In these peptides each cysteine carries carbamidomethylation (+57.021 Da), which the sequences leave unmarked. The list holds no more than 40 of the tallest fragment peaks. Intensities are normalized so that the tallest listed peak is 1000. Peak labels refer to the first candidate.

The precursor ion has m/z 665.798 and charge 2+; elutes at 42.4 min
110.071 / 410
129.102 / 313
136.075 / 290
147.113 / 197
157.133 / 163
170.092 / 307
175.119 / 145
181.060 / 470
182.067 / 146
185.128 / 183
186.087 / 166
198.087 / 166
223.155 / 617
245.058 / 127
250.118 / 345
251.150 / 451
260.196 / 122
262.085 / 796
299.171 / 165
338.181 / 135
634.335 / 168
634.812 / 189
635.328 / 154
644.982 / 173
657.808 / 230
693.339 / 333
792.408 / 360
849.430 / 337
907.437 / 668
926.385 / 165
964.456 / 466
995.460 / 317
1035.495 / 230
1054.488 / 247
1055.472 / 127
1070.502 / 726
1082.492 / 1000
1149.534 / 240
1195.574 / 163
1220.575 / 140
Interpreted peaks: 129.102 = y1-H2O, 136.075 = Y immonium, 147.113 = y1, 198.087 = b2-CH4SO, 245.058 = b2-NH3, 260.196 = y2, 262.085 = b2, 634.335 = y6, 792.408 = y8
First choice: NM[+15.9949]YNGTSGTELK (90%)
Elemental formula: C54H87N15O22S
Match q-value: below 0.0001
Residues whose order the peaks leave open: N1-M2, Y3-N4, G5-T6, S7-E10

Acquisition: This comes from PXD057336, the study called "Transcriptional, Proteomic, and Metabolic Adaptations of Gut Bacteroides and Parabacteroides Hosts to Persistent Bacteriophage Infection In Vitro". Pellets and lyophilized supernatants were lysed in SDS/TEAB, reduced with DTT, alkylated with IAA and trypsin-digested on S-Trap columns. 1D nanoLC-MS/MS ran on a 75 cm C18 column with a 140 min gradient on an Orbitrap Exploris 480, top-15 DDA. Enzyme used for proteolysis: trypsin. Run on Orbitrap Exploris 480, fragmented with HCD.